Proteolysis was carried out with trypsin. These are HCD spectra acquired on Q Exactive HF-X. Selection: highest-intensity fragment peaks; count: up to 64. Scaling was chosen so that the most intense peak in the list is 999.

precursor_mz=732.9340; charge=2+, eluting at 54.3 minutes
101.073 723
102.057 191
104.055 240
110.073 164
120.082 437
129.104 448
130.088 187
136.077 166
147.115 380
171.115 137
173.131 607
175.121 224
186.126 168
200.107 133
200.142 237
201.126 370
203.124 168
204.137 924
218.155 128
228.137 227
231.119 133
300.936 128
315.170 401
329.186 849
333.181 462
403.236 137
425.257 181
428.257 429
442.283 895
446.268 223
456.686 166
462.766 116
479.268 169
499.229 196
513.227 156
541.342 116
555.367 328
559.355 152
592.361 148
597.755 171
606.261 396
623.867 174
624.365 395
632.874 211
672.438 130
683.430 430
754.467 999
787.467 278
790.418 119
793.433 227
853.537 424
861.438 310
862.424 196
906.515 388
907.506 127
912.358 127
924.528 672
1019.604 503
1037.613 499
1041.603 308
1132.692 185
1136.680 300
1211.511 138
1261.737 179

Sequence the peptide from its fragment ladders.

Neutral mass 1463.853 Da (precursor m/z 732.9340, 2+).

y ions in order from the C-terminus, measured from water plus a proton (19.018):
y1 147.115: +128.097 = K
y2 204.137: +57.022 = G
y3 333.181: +129.044 = E
y4 446.268: +113.087 = L/I
y5 559.355: +113.087 = L/I
y6 672.438: +113.083 = L/I
y7 787.467: +115.029 = D
y8 924.528: +137.061 = H
y9 1037.613: +113.085 = L/I
y10 1136.680: +99.067 = V
Step from the final y ion to the whole peptide (MH+): 328.18 = an unassigned stretch

b series (read from the N-terminus; start 1.007, a proton):
b2 201.126: +200.119 = a gap consistent with L/I + S, or T + V
b3 329.186: +128.060 = Q
b4 428.257: +99.071 = V
b5 541.342: +113.085 = L/I
b7 793.433: +252.091 = a gap consistent with D + H
b8 906.515: +113.082 = L/I
b9 1019.604: +113.089 = L/I
b10 1132.692: +113.088 = L/I
b11 1261.737: +129.045 = E
How far from the last b ion to MH+ minus water? 185.11 = a gap consistent with G + K

What the steps support is [200.119 Da]QVLHDLLLEGK; they leave the rest open. Any L could be I.

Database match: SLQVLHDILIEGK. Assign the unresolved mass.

The gap of 200.119 is SL, calculated 200.116.
The peptide's calculated mass is 1463.835 Da.

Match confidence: 99%
Identified fragments: 101.073 is Q immonium; 102.057 is E immonium; 110.073 is H immonium; 129.104 is y1-H2O; 130.088 is y1-NH3; 147.115 is y1; 173.131 is a2; 186.126 is y2-H2O; 200.142 is QV-CO internal; 201.126 is b2; 204.137 is y2; 228.137 is QV internal; 315.170 is y3-H2O; 329.186 is b3; 333.181 is y3; 428.257 is b4; 446.268 is y4; 462.766 is y8++; 479.268 is LHDI internal; 541.342 is b5; 559.355 is y5; 623.867 is y11-H2O++; 624.365 is y11-NH3++; 632.874 is y11++; 672.438 is y6; 787.467 is y7; 793.433 is b7; 906.515 is b8; 907.506 is y8-NH3; 924.528 is y8; 1019.604 is b9; 1037.613 is y9; 1132.692 is b10; 1136.680 is y10; 1261.737 is b11